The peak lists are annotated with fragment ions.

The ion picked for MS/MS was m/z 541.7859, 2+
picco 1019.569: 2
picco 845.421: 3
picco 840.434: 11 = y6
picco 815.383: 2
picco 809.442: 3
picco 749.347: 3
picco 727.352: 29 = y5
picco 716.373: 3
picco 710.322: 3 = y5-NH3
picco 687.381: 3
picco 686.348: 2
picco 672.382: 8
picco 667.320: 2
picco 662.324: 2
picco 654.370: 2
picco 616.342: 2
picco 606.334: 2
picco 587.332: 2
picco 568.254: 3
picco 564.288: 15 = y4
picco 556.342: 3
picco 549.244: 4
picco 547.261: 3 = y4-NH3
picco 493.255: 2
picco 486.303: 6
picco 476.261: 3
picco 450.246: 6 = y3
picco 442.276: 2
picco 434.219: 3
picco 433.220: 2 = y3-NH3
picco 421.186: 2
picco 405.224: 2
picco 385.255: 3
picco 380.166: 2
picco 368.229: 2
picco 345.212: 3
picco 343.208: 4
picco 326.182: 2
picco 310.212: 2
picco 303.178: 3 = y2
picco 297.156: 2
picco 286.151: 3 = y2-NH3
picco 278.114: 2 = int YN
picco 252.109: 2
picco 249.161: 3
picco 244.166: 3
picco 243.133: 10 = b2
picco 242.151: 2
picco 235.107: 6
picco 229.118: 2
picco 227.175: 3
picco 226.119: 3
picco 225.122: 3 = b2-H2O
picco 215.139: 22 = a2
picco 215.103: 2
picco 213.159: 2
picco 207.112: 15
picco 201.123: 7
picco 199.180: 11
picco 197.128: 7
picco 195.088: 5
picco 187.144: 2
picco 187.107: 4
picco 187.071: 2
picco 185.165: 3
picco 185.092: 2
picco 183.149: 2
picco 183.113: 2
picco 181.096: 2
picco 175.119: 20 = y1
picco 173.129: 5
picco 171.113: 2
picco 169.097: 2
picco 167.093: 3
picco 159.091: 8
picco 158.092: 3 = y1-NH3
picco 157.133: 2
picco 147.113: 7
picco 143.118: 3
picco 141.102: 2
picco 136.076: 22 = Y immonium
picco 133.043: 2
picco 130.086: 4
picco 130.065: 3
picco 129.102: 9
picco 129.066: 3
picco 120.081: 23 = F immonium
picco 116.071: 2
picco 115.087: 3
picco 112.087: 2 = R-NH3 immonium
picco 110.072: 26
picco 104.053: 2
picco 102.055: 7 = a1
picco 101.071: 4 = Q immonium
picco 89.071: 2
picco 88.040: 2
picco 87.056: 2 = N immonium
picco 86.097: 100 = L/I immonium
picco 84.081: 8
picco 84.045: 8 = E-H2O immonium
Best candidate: ELIYNFQR (confidence 99%)
Elemental formula: C50H75N13O14 | Bonds covered: 6 of 7 | Measured neutral mass: 1081.557 Da | Order not fixed by the main ion series: E1-L2
Likely also present: LLGHGQPLHWTPLR, 3+, precursor 542.31. Ions: b2 (227.175), y3 (385.255), y4 (486.303), b6 (606.334), y5 (672.382), y6 (809.442)

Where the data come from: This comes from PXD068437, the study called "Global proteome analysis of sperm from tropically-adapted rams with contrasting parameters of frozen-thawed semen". Derived from Ovis aries. Experimental condition: strain: hair sheep. The enzyme used for digestion was trypsin. Run on Q Exactive Plus.